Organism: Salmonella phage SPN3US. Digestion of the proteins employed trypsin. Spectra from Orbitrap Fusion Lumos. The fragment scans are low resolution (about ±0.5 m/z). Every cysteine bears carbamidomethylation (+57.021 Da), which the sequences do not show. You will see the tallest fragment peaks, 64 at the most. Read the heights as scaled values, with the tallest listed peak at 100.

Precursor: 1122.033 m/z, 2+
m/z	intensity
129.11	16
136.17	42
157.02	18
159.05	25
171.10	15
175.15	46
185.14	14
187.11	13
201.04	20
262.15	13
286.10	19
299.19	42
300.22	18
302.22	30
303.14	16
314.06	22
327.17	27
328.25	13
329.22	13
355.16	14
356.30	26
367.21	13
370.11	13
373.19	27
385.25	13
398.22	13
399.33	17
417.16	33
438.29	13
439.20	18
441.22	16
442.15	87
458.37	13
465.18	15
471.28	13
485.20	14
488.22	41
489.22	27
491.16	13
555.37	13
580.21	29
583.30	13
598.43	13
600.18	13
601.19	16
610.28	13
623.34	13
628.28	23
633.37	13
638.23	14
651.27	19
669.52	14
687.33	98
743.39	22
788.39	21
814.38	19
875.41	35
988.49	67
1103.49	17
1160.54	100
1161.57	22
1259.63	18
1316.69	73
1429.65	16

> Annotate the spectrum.
175.15 [y(1)+], 303.14 [y(2)+], 489.22 [y(4)+], 687.33 [y(6)+], 788.39 [y(7)+], 875.41 [y(8)+], 988.49 [y(9)+], 1103.49 [y(10)+], 1160.54 [y(11)+], 1259.63 [y(12)+], 1316.69 [y(13)+], 1429.65 [y(14)+], 327.17 [b(2)+], 442.15 [b(3)+], 628.28 [b(4)+], 743.39 [b(5)+], 814.38 [b(6)+], 157.02 [y(1)-H2O+], 286.10 [y(2)-NH3+], 385.25 [y(3)-NH3+], 471.28 [y(4)-H2O+], 610.28 [b(4)-H2O+], 299.19 [a(2)+], 600.18 [a(4)+], 159.05 [imm. W], 1161.57 [y(11)+ 13C]

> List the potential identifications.
#1 YYDWDAIGVGDLSTPTSVQR, probability 0.99

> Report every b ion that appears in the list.
b2, b3, b4, b5 and b6.